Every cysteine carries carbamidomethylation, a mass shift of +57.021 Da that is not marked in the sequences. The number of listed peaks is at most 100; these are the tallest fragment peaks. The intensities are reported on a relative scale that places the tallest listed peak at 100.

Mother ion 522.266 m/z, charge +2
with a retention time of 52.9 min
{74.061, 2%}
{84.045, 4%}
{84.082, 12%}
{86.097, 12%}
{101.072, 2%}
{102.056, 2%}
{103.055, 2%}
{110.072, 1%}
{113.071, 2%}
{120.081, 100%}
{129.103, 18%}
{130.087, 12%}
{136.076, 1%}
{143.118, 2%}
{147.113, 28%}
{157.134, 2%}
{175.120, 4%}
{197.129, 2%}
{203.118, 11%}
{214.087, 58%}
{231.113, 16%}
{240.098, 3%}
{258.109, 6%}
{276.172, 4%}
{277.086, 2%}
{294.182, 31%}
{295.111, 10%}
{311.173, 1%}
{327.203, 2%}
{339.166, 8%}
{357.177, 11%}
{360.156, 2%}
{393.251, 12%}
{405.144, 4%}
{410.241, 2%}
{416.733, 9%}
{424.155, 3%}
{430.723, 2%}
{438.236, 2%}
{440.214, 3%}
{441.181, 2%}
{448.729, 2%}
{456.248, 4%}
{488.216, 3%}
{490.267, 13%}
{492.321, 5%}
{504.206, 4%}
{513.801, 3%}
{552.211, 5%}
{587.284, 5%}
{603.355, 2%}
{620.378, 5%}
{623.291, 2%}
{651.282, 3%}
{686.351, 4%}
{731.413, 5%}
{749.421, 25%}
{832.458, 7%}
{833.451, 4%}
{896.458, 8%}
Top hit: FM(ox)EQVVFK
Match probability: 99%
Calculated monoisotopic mass: 1042.5158 Da
Bond coverage: 7 of 7
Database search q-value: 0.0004
Neutral mass: 1042.517 Da
Order not shown by the fragments: none
Interpreted peaks:
- 120.08: imm(F)
- 294.18: y2
- 147.11: y1
- 749.42: y6
- 129.10: y1-18
- 231.11: b2-64
- 490.27: parent-64^2
- 130.09: y1-17
- 393.25: y3
- 84.08: imm(K-17)
- 357.18: internal EQV
- 295.11: b2
- 416.73: y7-64^2
- 896.46: y7
- 339.17: internal EQV-18
- 832.46: y7-64
- 258.11: internal EQ
- 731.41: y6-18
- 620.38: y5
- 492.32: y4
- 552.21: b4
- 587.28: b5-64
- 456.25: internal EQVV
- 686.35: b6-64
- 405.14: internal M(ox)EQ
- 276.17: y2-18
- 84.05: imm(E-18)
- 424.16: b3
- 651.28: b5
- 488.22: b4-64
- 240.10: internal EQ-18
- 360.16: b3-64
- 277.09: internal M(ox)E
- 102.06: imm(E)
- 603.36: y5-17
- 448.73: y7^2
- 623.29: a5
- 327.20: internal QVV
- 101.07: imm(Q)

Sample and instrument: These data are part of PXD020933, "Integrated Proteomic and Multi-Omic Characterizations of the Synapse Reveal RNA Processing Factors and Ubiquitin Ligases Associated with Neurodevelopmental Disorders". The study covers Homo sapiens and Mus musculus. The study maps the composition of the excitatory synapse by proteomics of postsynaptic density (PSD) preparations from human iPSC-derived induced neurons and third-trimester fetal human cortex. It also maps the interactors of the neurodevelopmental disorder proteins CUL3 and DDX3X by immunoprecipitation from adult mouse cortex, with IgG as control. Conditions of this sample: material: cortex; genotype: wild type; treatment: immunoprecipitation with anti-CUL3; time: adult; extract: immunoprecipitate. The sample was digested using trypsin. The peptide ions were fragmented by HCD; the mass spectrometer was Q Exactive.